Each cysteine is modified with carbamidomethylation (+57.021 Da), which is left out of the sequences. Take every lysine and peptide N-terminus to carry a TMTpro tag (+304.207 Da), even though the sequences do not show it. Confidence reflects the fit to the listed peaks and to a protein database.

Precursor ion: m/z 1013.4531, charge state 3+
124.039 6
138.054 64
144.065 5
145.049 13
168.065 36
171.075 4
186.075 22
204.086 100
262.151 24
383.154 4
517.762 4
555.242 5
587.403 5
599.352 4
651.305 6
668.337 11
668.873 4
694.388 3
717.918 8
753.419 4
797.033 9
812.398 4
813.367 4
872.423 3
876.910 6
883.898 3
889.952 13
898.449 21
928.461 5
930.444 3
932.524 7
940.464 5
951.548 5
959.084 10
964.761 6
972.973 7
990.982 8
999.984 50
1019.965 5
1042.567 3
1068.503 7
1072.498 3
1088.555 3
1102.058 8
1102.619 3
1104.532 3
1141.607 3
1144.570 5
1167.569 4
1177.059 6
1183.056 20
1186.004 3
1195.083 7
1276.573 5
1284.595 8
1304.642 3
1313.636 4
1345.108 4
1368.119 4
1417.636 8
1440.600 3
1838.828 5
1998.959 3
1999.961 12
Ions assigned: 138.054 [oxonium HexNAc fragment] | 144.065 [oxonium HexNAc fragment] | 168.065 [oxonium HexNAc-2H2O] | 186.075 [oxonium HexNAc-H2O] | 204.086 [oxonium HexNAc] | 262.151 [y2] | 651.305 [y6-NH3] | 668.337 [y6] | 872.423 [y8] | 898.449 [Y0²⁺] | 999.984 [Y1²⁺] | 1304.642 [b9-H2O] | 1998.959 [Y1] | 1999.961 [Y1 iso1]
Hits: {"FEN(HexNAc3Hex3Fuc1)QTGFPPPDSR selected as M+1": 0.90}
Bond coverage: 3 of 12
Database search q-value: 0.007
From protein: Versican core protein (VCAN, P13611)
Organism: Homo sapiens
Observed mass: 3037.337 Da (M+1 peak)

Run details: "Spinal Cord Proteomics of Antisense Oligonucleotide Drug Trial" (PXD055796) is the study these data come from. Source organism: Homo sapiens. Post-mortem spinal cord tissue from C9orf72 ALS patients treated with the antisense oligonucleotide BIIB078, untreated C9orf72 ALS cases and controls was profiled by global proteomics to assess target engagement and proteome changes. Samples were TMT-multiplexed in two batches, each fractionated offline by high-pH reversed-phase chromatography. The sample: run type: fraction series; material: spinal cord tissue; extract: high-pH reversed-phase peptide fraction; fraction: 56. Proteins were cut into peptides with trypsin. The mass spectrometer used was Orbitrap Astral, with HCD as the fragmentation method.